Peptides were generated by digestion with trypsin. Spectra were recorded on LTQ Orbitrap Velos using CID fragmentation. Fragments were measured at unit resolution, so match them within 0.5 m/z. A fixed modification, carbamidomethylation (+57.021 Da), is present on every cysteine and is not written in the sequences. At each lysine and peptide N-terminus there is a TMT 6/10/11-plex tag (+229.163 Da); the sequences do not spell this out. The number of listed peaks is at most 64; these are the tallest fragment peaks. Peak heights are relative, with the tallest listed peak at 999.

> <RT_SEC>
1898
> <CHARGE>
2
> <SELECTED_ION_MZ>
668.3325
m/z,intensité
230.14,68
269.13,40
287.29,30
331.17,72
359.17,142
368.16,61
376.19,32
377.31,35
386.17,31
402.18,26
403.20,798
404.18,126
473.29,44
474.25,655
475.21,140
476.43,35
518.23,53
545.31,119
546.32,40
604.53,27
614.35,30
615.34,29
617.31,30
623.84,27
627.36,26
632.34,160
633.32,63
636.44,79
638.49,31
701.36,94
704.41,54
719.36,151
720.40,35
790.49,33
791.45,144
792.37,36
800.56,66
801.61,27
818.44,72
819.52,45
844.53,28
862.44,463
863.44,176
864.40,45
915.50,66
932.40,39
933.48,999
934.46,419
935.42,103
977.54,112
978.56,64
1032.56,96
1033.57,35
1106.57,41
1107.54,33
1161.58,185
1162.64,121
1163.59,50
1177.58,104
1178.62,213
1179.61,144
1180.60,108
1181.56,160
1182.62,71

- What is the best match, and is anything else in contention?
    EDASSVDVER 99%

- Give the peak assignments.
  331.17 (a1), 359.17 (b1), 386.17 (y3-17), 403.20 (y3), 404.18 (y3+i), 474.25 (b2), 475.21 (b2+i), 518.23 (y4), 545.31 (b3), 546.32 (b3+i), 614.35 (b4-18), 617.31 (y5), 632.34 (b4), 633.32 (b4+i), 701.36 (b5-18), 704.41 (y6), 719.36 (b5), 720.40 (b5+i), 791.45 (y7), 792.37 (y7+i), 800.56 (b6-18), 801.61 (b6-18+i), 818.44 (b6), 819.52 (b6+i), 844.53 (y8-18), 862.44 (y8), 863.44 (y8+i), 915.50 (b7-18), 933.48 (b7), 934.46 (b7+i), 977.54 (y9), 978.56 (y9+i), 1032.56 (b8), 1033.57 (b8+i), 1161.58 (b9), 1162.64 (b9+i)

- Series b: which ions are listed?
  b1, b2, b3, b4, b5, b6, b7, b8 and b9.

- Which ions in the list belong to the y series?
  y3, y4, y5, y6, y7, y8 and y9.